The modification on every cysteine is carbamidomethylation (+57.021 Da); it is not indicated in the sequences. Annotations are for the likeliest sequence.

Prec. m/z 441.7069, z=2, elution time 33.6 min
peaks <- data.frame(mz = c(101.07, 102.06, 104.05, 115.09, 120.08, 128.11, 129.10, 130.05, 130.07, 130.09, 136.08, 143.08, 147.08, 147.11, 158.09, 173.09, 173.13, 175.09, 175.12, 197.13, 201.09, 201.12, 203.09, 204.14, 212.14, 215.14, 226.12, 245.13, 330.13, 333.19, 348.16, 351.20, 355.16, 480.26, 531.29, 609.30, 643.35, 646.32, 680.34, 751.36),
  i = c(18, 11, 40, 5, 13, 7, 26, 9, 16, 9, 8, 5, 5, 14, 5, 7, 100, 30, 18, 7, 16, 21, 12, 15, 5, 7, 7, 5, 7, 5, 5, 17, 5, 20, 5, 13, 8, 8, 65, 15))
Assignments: 104.05 [M immonium], 175.09 [a2], 129.10 [y1-H2O], 351.20 [y3], 204.14 [y2], 751.36 [y7], 147.11 [y1], 120.08 [F immonium], 203.09 [b2], 102.06 [E immonium], 130.09 [y1-NH3], 330.13 [internal AEE]
Candidate sequences:
- MAAEEFGK (0.99)
Elemental formula: C38H59N9O13S
Monoisotopic mass: 881.3953 Da
Explained intensity: 34%
Cleavages seen: 5 of 7
Order not shown by the fragments: A3-E5

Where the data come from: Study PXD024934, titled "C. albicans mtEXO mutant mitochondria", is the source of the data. The biological material was derived from Candida albicans. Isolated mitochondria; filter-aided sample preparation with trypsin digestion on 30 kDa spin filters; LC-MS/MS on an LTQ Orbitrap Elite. Conditions of this sample: material: isolated mitochondria; extract: FASP trypsin digest. Proteins were cut into peptides with trypsin. Fragmentation was carried out by HCD, with LTQ Orbitrap Elite as the instrument.